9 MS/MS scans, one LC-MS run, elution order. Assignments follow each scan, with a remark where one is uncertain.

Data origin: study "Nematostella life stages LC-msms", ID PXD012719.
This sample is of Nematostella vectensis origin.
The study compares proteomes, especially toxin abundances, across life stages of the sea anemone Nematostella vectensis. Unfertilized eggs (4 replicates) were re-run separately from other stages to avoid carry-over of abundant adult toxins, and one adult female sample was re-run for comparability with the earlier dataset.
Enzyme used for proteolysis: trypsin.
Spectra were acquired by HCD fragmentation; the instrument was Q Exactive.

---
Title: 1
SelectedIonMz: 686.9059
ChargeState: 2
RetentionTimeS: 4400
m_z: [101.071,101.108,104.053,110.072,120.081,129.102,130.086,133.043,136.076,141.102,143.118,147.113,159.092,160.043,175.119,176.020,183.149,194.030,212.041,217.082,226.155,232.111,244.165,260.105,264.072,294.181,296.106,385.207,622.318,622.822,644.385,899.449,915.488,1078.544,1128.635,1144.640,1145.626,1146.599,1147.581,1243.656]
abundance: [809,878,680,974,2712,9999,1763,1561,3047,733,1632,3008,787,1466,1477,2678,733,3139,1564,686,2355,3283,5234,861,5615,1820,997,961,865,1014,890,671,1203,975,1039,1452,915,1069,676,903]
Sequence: KVSGGVGISVMLPK via the M+1 peak (confidence 0.60)
Fragment ions: 101.11 (a1), 104.05 (imm M), 129.10 (y1-H2O), 130.09 (y1-NH3), 147.11 (y1), 226.16 (y2-H2O), 244.17 (y2), 1128.64 (b12), 1144.64 (y12)

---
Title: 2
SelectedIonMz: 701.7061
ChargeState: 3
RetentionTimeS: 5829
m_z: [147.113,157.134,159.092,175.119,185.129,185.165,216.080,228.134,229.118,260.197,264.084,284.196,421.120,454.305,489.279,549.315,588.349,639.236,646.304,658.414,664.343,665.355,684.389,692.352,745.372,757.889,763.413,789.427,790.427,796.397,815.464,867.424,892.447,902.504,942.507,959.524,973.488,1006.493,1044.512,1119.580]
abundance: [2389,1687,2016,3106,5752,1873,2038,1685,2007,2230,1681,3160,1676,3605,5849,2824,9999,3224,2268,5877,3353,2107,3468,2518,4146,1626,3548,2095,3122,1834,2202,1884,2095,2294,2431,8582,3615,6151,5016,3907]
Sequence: KTDSVDVLDAVGSNIVVNTR via the M+1 peak (confidence 0.99)
Fragment ions: 175.12 (y1), 228.13 (internal NI), 229.12 (internal LD), 489.28 (y4), 588.35 (y5), 646.30 (b6), 692.35 (b14-H2O++), 745.37 (b7), 757.89 (b15++), 815.46 (y7), 902.50 (y8), 942.51 (y9-NH3), 959.52 (y9), 973.49 (b9), 1044.51 (b10)

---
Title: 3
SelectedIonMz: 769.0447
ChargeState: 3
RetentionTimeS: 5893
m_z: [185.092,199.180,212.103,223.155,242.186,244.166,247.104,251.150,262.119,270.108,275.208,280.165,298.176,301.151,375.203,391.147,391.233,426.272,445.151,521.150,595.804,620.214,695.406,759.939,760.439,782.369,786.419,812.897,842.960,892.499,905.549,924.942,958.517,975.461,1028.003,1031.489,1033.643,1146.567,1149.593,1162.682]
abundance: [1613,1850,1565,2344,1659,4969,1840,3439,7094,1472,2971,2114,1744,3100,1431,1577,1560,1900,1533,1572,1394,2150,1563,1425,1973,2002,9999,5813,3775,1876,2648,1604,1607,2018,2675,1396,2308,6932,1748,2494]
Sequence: VTC(+57.02)LRQTVETM(+15.99)TSKENFDK via the M+2 peak (confidence 0.15); or NNPLPSQKELESAFEGNLC(+57.02)R via the M+2 peak (confidence 0.15)
Fragment ions, taking the likeliest candidate: 958.52 (b8)

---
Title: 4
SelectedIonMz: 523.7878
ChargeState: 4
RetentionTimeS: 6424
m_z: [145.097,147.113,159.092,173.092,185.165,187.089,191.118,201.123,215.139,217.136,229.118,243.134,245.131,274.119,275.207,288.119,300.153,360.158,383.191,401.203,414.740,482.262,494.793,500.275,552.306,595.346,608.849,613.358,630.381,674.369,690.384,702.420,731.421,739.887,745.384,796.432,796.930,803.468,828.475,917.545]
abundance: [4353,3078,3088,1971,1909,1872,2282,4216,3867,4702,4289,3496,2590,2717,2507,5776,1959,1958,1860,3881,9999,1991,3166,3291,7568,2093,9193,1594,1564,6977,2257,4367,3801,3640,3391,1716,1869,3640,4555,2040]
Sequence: TADLVLMMLDASKGEIQKK via the M+1 peak (confidence 0.99)
Fragment ions: 145.10 (a2), 147.11 (y1), 173.09 (b2), 201.12 (internal DL-CO), 215.14 (internal EI-CO), 217.14 (internal LM-CO), 229.12 (internal DL), 243.13 (internal EI), 245.13 (internal LM), 275.21 (y2), 288.12 (b3), 360.16 (internal MLD), 383.19 (b4-H2O), 401.20 (b4), 482.26 (b5-H2O), 494.79 (y9++), 500.28 (b5), 552.31 (y10++), 595.35 (b6-H2O), 608.85 (y11++), 613.36 (b6), 674.37 (y12++), 702.42 (y6), 739.89 (y13++), 796.43 (y14++), 796.93 (y14++ isotope), 917.55 (y8)

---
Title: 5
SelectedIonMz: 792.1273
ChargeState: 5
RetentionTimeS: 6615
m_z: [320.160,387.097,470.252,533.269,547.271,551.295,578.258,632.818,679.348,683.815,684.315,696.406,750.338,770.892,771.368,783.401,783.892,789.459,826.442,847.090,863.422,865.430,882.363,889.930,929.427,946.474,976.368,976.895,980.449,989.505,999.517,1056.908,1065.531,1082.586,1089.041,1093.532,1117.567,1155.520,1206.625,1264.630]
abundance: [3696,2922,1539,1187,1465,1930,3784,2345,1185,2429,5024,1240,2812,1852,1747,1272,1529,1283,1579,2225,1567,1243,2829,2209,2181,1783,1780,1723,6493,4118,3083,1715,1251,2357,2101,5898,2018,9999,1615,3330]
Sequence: VMPHISAEDLLSC(+57.02)C(+57.02)ETC(+57.02)GMGC(+57.02)N(+0.98)GGYPESAWDHWK via the M+1 peak (confidence 0.65); or VMPHISAEDLLSC(+57.02)C(+57.02)ETC(+57.02)GMGC(+57.02)NGGYPESAWDHWK via the M+2 peak (confidence 0.25)
Fragment ions, taking the likeliest candidate: 470.25 (y3), 547.27 (b10++), 578.26 (y9++), 771.37 (y5), 865.43 (b8), 929.43 (y7), 976.90 (y17++), 980.45 (b9), 1056.91 (y18++), 1093.53 (b10), 1155.52 (y9), 1206.63 (b11)

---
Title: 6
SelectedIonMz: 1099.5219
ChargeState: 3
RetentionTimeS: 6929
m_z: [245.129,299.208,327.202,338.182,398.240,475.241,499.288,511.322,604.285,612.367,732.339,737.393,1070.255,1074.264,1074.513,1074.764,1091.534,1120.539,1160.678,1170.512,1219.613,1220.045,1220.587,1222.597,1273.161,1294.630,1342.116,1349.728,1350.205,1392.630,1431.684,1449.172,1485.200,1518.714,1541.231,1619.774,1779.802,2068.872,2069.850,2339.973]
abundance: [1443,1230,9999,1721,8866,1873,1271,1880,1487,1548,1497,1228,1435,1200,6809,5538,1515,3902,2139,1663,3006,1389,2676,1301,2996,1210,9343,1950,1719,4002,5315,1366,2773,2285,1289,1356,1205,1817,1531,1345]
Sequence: NVLAITPFVGTLC(+57.02)EC(+57.02)TSPDVSTSLQEHYR via the M+2 peak (confidence 0.90)
Fragment ions: 245.13 (internal PF), 299.21 (a3), 327.20 (b3), 338.18 (y2), 398.24 (b4), 475.24 (y3), 511.32 (b5), 604.29 (y4), 612.37 (b6), 732.34 (y5), 1120.54 (y9), 1170.51 (y20++), 1219.61 (y10), 1220.05 (y21++), 1342.12 (y23++), 1392.63 (y24++), 1431.68 (y12), 1449.17 (y25++), 1518.71 (y13), 1541.23 (y27++), 1619.77 (y14), 1779.80 (y15), 2068.87 (y17)

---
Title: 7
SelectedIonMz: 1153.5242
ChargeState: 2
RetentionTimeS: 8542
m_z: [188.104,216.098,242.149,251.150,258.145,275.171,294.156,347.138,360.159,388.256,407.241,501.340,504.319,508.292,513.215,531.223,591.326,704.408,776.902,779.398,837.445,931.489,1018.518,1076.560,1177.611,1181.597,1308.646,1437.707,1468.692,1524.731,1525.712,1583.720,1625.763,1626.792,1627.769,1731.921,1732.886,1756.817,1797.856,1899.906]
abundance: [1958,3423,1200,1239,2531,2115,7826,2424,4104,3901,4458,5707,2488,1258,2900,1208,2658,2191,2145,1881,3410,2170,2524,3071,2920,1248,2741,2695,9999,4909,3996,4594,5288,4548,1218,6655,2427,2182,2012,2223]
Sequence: NTMTTMTSEMTSEMEVLLQK via the M+1 peak (confidence 0.99)
Fragment ions: 188.10 (a2), 216.10 (b2), 258.15 (y2-NH3), 275.17 (y2), 347.14 (b3), 360.16 (internal MEV), 388.26 (y3), 501.34 (y4), 531.22 (b5-H2O), 1076.56 (y9), 1177.61 (y10), 1308.65 (y11), 1437.71 (y12), 1524.73 (y13), 1625.76 (y14), 1756.82 (y15)

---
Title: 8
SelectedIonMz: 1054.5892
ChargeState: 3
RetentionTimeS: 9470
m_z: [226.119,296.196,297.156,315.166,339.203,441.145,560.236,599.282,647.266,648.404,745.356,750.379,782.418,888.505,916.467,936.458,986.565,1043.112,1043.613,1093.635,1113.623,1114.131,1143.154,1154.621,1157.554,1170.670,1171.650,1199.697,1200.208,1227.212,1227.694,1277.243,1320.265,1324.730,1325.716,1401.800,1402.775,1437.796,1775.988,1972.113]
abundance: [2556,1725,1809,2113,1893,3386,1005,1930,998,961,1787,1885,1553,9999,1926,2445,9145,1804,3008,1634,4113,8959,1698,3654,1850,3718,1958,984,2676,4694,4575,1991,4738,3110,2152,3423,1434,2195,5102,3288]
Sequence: QSVFDSVIVTIPVPQILGLTGTIHDLAQAK via the M+1 peak (confidence 0.90)
Fragment ions: 226.12 (internal PQ), 297.16 (b3-H2O), 315.17 (b3), 339.20 (internal PQI), 560.24 (b5-NH3), 647.27 (b6-NH3), 648.40 (internal PVPQIL), 745.36 (b7-H2O), 782.42 (y7), 888.51 (y17++), 986.57 (y19++), 1043.11 (y20++), 1043.61 (y20++ isotope), 1093.64 (y21++), 1143.15 (y22++), 1154.62 (y11), 1171.65 (b11-H2O), 1199.70 (y23++), 1200.21 (y23++ isotope), 1324.73 (y13), 1437.80 (y14), 1775.99 (y17), 1972.11 (y19)

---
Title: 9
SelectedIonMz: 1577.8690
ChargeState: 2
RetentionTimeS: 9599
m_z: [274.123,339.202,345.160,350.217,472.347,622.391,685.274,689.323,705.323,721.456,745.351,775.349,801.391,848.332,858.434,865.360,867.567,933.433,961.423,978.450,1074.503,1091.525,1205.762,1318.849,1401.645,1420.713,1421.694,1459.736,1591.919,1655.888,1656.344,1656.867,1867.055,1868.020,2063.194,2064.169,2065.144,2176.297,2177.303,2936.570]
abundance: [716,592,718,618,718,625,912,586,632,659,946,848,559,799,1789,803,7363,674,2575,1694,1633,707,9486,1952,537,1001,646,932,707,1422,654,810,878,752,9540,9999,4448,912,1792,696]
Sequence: C(+57.02)IAWNGYIIPVGFASGEIPQIPANILLVK via the M+1 peak (confidence 0.90)
Fragment ions: 274.12 (b2), 339.20 (internal IPQ), 345.16 (b3), 472.35 (y4), 622.39 (internal PANILL), 685.27 (b6-NH3), 848.33 (b7-NH3), 865.36 (b7), 867.57 (y8), 961.42 (b8-NH3), 978.45 (b8), 1074.50 (b9-NH3), 1091.53 (b9), 1205.76 (y11), 1318.85 (y12), 1591.92 (y15), 1867.06 (y18), 2063.19 (y20), 2176.30 (y21), 2177.30 (y21 isotope)